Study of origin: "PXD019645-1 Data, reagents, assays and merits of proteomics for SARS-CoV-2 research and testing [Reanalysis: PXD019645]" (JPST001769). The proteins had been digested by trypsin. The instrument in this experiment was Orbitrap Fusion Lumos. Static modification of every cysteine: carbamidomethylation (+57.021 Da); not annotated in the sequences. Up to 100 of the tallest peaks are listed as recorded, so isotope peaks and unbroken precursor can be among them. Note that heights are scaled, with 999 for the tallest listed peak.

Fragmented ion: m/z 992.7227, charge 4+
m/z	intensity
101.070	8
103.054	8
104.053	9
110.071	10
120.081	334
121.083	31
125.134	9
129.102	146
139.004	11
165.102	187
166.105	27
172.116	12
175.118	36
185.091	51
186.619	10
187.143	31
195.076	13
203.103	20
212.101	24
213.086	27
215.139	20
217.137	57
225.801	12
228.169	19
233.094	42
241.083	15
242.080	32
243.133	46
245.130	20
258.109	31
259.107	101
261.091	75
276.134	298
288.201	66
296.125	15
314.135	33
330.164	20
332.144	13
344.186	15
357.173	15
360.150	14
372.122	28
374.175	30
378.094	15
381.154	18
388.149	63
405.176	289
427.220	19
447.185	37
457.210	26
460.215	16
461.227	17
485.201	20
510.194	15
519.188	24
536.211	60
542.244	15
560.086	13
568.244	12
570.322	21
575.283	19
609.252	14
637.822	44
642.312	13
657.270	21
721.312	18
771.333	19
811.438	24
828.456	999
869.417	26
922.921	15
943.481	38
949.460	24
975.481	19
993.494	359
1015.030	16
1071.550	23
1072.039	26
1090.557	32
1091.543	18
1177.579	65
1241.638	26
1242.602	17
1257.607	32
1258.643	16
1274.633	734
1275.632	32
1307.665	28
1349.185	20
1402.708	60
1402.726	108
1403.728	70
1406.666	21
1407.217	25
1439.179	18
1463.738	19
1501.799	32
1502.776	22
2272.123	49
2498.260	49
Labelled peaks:
175.118 → y1
288.201 → y2
828.456 → y7
943.481 → y8
1090.557 → y9
1177.579 → y10
1274.633 → y11
637.822 → y11++
1402.726 → y12
1501.799 → y13
1071.550 → y18++
2498.260 → y21
276.134 → b2
405.176 → b3
536.211 → b4
1257.607 → y11-NH3
259.107 → b2-NH3
388.149 → b3-NH3
519.188 → b4-NH3
185.091 → internal PS
187.143 → internal TL-CO
203.103 → internal TT
212.101 → internal PN
213.086 → internal DP
215.139 → internal TL
217.137 → internal MI-CO
228.169 → internal VK
233.094 → internal EM-CO
243.133 → internal IE
245.130 → internal MI
258.109 → internal QE
261.091 → internal EM
314.135 → internal ETT-H2O
330.164 → internal TLD
332.144 → internal ETT
357.173 → internal QVE
374.175 → internal EMI
378.094 → internal DM[Oxidation]D
447.185 → internal PSFD
510.194 → internal ENHE
101.070 → imm. Q
104.053 → imm. M
110.071 → imm. H
120.081 → imm. F
121.083 → imm. F isotope
1275.632 → y11 isotope
1403.728 → y12 isotope
ID: FQEMIETTLDM[Oxidation]DQVENHEFLVKPSFDPNLSELR - 90%
Molecular formula: C174H267N43O59S2
Calculated monoisotopic mass: 3966.8656 Da
Precursor error: -1.0 ppm
Bond coverage: 14 of 32
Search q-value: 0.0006
Order not fixed by the main ion series: F1-Q2, I5-D12, Q13-E15, N16-L20, P27-E31